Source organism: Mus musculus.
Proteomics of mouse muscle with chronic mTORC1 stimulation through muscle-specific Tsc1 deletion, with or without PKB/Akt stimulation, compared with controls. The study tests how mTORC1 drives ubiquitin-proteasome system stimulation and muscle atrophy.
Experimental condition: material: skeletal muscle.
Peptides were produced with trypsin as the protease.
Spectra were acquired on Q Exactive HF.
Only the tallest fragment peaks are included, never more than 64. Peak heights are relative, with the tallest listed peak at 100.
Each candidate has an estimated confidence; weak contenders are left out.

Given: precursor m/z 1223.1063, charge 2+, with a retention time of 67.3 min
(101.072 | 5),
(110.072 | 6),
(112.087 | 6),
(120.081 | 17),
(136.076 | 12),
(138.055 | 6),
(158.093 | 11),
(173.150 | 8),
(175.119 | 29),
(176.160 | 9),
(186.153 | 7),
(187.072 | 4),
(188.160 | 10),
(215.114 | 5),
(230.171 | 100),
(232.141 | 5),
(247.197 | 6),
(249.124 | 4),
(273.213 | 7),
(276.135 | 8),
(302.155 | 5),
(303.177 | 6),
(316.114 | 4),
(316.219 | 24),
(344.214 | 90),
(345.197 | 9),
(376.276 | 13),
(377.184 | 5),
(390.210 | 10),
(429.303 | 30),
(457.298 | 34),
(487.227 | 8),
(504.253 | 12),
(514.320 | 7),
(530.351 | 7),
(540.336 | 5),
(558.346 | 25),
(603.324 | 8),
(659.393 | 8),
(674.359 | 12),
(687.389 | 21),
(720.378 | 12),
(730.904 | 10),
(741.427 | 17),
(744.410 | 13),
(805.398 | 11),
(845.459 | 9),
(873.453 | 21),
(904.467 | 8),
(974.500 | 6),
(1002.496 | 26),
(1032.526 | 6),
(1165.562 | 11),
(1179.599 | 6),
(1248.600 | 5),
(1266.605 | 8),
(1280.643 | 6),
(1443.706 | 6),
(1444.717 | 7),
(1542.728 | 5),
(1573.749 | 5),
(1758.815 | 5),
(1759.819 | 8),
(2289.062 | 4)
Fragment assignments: 230.171 (whole tag); 344.214 (b1); 457.298 (b2); 429.303 (a2); 175.119 (y1); 1002.496 (b7); 558.346 (b3); 316.219 (a1); 873.453 (b6); 687.389 (b4); 120.081 (imm F); 744.410 (b5); 136.076 (imm Y); 674.359 (y7); 504.253 (y5); 158.093 (y1-NH3); 805.398 (y8); 1165.562 (b8); 390.210 (y4); 845.459 (a6); 659.393 (a4); 904.467 (y9); 1759.819 (y16 iso1); 487.227 (y5-NH3); 603.324 (y6); 276.135 (int. FQ); 1266.605 (b9); 530.351 (a3); 1444.717 (y13 iso1); 112.087 (imm R-NH3); 974.500 (a7); 1280.643 (y12); 303.177 (y3); 1443.706 (y13); 1179.599 (y11); 1032.526 (y10); 1758.815 (y16); 101.072 (imm Q); 215.114 (y2-NH3); 232.141 (y2); 540.336 (b3-H2O); 1248.600 (b9-H2O); 377.184 (int. TFQ); 302.155 (int. VMA); 316.114 (int. EGE); 249.124 (int. TF); 187.072 (int. EG)
Suggested sequence: [TMT6plex]-NLTEGEEYTFQVMAVNSAGR
Confidence: 99%
Mods: a TMT 6/10/11-plex tag on the N-terminus; Elemental formula: C102[13C]4H166N27[15N]O36S; Calculated monoisotopic mass: 2444.1845 Da; Error: +5.5 ppm; Intensity explained: 83%; Cleavages seen: 19 of 19; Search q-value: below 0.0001; Species: Mus musculus; Order not shown by the fragments: none